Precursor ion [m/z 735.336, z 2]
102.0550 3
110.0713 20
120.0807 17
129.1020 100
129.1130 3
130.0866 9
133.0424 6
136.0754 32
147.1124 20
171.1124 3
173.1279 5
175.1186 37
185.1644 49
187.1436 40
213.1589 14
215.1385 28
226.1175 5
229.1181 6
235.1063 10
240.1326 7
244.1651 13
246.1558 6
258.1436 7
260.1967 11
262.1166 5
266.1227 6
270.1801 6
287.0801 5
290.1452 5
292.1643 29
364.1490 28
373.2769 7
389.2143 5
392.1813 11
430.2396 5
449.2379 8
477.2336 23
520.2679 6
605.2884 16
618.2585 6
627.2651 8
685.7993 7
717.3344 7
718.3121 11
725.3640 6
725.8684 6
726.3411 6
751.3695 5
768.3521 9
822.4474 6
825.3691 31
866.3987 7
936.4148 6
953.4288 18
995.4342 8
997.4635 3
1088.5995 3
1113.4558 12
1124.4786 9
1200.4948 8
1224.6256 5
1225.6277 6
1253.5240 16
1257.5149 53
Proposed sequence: VIGSC[+57.0215]QGYSEVDR (0.99)
Mods: carbamidomethylation on C5
Explained intensity: 37%
Bond coverage: 11 of 12
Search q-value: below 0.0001
Measured neutral mass: 1468.657 Da
Order not fixed by the main ion series: S9-E10
Peak assignments:
1257.5149,y11
185.1644,a2
175.1186,y1
136.0754,Y immonium
825.3691,y7
953.4288,y8
605.2884,y5
213.1589,b2
1113.4558,y9
768.3521,y6
1200.4948,y10
685.7993,y12(2+)
240.1326,IGS-18 internal
258.1436,IGS internal
270.1801,b3
133.0424,C(cam) immonium
389.2143,y3
290.1452,y2
129.1130,R immonium
102.0550,E immonium

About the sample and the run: The sample was prepared from Nasonia vitripennis. Cleavage enzyme: trypsin. For these measurements the instrument was Q Exactive HF.